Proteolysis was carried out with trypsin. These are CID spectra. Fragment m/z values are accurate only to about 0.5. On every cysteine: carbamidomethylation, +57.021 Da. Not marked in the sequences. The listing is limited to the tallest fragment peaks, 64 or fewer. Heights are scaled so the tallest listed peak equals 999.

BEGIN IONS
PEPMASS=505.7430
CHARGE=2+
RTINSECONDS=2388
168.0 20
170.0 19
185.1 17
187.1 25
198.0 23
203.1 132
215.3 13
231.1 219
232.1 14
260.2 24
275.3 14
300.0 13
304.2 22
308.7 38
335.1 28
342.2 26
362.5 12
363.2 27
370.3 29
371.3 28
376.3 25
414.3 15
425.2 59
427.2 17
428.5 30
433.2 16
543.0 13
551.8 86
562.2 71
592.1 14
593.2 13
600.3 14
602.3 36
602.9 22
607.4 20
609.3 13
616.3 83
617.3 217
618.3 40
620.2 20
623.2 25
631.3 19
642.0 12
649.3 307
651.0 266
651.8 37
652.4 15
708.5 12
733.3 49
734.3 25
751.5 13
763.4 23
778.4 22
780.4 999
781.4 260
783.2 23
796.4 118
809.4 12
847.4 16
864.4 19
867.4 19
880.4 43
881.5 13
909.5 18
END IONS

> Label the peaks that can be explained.
a2 = 203.1; b2 = 231.1; y2 = 260.2; y3-H2O = 370.3; b3-H2O = 376.3; y5 = 617.3; y5 isotope = 618.3; b5 = 623.2; b6-H2O = 733.3; y6-NH3 = 763.4; y6 = 780.4; y6 isotope = 781.4

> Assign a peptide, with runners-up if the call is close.
TEYNDQIK
Conf.: 99%